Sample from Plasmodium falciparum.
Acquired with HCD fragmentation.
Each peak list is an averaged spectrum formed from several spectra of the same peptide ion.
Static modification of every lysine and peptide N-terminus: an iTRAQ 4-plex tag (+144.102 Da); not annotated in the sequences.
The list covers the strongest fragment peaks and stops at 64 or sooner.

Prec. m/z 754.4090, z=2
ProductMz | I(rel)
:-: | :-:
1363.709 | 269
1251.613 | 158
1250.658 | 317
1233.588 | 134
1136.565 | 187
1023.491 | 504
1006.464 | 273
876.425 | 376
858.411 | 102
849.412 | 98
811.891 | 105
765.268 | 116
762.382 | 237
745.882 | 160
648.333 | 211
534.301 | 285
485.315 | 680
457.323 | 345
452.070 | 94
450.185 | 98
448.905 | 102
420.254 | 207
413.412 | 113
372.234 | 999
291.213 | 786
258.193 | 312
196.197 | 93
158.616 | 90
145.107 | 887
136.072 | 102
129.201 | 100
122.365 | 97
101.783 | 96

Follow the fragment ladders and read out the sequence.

The precursor sits at m/z 754.4090 with charge 2+, so the neutral mass is 1506.803 Da.

The y-ion series, read from the C-terminus, with a start of 19.018 (water plus a proton):
y1 291.213: +272.195 = K(+144.10)
y2 420.254: +129.041 = E
y3 534.301: +114.047 = N
y4 648.333: +114.032 = N
y5 762.382: +114.049 = N
y6 876.425: +114.043 = N
y7 1023.491: +147.066 = F
y8 1136.565: +113.074 = L/I
From the last y ion up to MH+: 371.25 = perhaps A + R, or L/I + N, or Q + V, after taking off the terminal +144.10 (order unknown)

For the b series, read from the N-terminus and start from a proton (1.007):
b1 258.193: +257.186 = L/I with the terminal +144.10
b2 372.234: +114.041 = N
b3 485.315: +113.081 = L/I

Assigned peptide INIFNNNNEK, theoretical mass 1506.803 Da. The mass differences alone cannot distinguish L from I.

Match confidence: 0.99
Explained peaks: 145.107 [whole tag]; 258.193 [b1]; 291.213 [y1]; 372.234 [b2]; 420.254 [y2]; 457.323 [a3]; 485.315 [b3]; 534.301 [y3]; 648.333 [y4]; 745.882 [precursor-NH3 2+]; 762.382 [y5]; 858.411 [y6-H2O]; 876.425 [y6]; 1006.464 [y7-NH3]; 1023.491 [y7]; 1136.565 [y8]; 1233.588 [y9-NH3]